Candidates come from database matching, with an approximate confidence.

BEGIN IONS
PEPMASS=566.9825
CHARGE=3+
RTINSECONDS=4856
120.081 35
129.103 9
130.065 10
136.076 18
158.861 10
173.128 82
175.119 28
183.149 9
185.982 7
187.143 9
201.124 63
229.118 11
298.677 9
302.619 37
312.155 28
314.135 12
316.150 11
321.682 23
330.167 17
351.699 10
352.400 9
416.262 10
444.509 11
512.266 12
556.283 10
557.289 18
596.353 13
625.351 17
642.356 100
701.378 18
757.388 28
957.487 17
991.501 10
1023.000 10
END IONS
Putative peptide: SIIDTIVTVDPEQLR
Est. probability: 90%
Alternative assignments: none in contention
Mods: none | Elemental formula: C74H127N19O26 | Theoretical neutral mass: 1697.9200 Da | Precursor mass error: +3.4 ppm | Share of listed intensity explained: 60% | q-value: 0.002 | Protein: 6-phosphogluconate dehydrogenase NADP-binding domain-containing protein (ASPBRDRAFT_45500, A0A1L9UEX3) | Neutral mass: 1697.926 Da | Residues the ladder does not order: S1-I2, I3-V9, P11-E12, Q13-L14
Peak identities: 173.128 [a2] | 175.119 [y1] | 201.124 [b2] | 229.118 [internal-ID] | 312.155 [internal-VDP] | 316.150 [internal-TVD] | 321.682 [y5 2+] | 330.167 [internal-IDT] | 416.262 [y3] | 512.266 [b5-H2O] | 625.351 [b6-H2O] | 642.356 [y5] | 757.388 [y6]

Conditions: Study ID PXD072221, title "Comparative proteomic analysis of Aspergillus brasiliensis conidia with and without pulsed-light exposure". In terms of species, the sample is from Aspergillus brasiliensis CBS 101740. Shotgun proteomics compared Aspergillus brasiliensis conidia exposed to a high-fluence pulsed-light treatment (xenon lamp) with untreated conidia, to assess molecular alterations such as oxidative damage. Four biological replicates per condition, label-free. Proteins briefly migrated in SDS-PAGE, excised as a single band, cysteines alkylated, trypsin digested; label-free LC-MS/MS on a Q Exactive HF. Recorded for this sample: strain: CBS 101740; material: conidia; treatment: pulsed light; dose: 1.24 J/cm2. Proteins were subjected to digestion with trypsin. Instrument for these spectra: Q Exactive HF.